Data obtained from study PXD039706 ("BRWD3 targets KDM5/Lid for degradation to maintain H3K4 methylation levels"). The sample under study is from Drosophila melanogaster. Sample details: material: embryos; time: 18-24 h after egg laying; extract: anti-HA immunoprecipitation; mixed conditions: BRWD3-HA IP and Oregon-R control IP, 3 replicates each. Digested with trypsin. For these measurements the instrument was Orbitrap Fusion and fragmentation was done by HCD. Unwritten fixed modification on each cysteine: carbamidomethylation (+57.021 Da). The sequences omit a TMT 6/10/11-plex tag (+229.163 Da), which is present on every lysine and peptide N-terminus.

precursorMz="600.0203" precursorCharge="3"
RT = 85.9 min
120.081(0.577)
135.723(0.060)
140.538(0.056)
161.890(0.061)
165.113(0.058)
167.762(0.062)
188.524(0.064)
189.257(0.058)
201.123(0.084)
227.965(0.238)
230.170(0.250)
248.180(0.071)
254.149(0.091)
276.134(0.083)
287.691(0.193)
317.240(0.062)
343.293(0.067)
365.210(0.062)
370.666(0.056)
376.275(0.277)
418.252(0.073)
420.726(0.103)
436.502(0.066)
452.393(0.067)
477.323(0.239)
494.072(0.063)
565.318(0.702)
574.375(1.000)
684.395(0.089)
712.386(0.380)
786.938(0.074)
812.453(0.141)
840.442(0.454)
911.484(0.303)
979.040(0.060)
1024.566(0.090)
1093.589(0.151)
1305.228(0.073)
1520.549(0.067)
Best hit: TSFFQALSIPTK (almost certain, 99%)
Chemical formula: C79[13C]8H138N16[15N]2O22 | Calculated mass: 1797.0442 Da | Error: -2.9 ppm | Intensity explained: 76% | Cleavages seen: 9 of 11 | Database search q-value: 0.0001 | Organism: Drosophila melanogaster | Stretches of unproven order: T1-S2, S8-I9
Assignments: y(3) at 574.375, b(3) at 565.318, immonium F at 120.081, b(5) at 840.442, b(4) at 712.386, b(6) at 911.484, y(1) at 376.275, whole tag at 230.170, y(2) at 477.323, y(3)^2 at 287.691, b(8)-H2O at 1093.589, a(5) at 812.453, b(7) at 1024.566, a(4) at 684.395, internal LS at 201.123, internal FQ at 276.134, b(2) at 418.252